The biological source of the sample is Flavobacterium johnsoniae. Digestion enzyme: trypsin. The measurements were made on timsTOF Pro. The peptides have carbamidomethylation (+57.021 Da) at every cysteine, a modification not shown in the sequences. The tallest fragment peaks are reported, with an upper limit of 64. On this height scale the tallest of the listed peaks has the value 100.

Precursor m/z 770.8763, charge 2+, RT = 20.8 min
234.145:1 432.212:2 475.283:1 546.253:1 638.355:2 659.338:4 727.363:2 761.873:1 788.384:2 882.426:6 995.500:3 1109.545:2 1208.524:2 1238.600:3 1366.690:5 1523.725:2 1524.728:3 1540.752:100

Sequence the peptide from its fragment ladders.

For the precursor at m/z 770.8763 in charge state 2+, the neutral mass is 1539.738 Da.

Here is the y series, read from the C-terminus and starting from water plus a proton (19.018):
y2 234.145: +215.127 = a gap that could be K + S
y? 475.283: +241.138 = a gap that could be L/I + Q
y? 638.355: +163.072 = Y
y? 882.426: +244.071 = a gap that could be D + E, or M(+15.99) + P
y? 995.500: +113.074 = L/I
y? 1109.545: +114.045 = N
y? 1238.600: +129.055 = E
y? 1366.690: +128.090 = K
Delta mass, final y ion to intact peptide (MH+): 174.06 = maybe S + S

b series from the N-terminal end, starting value H+ (1.007):
b? 432.212: +431.205 = residues left unassigned
b? 546.253: +114.041 = N
b? 659.338: +113.085 = L/I
b? 788.384: +129.046 = E

Given the precursor mass, the b ion at 788.384 and the y ion at 638.355 break bonds that are 115.01 apart: D

Reading, N- to C-terminus: {174.06}KENLEDY{241.138}{215.127} (unresolved stretches are given as masses). I and L are not distinguished.

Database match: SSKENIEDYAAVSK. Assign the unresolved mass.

The gap of 174.06 is SS, calculated 174.064.
The gap of 241.138 is AAV, calculated 241.143.
The gap of 215.127 is SK, calculated 215.127.
Peptide mass: 1539.742 Da (calculated).

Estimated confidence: 99%
Fragment matches: y2 at 234.145, b4 at 432.212, y5 at 475.283, b5 at 546.253, y6 at 638.355, b6 at 659.338, y13++ at 727.363, p-H2O++ at 761.873, b7 at 788.384, y8 at 882.426, y9 at 995.500, y10 at 1109.545, b11 at 1208.524, y11 at 1238.600, y12 at 1366.690, p at 1540.752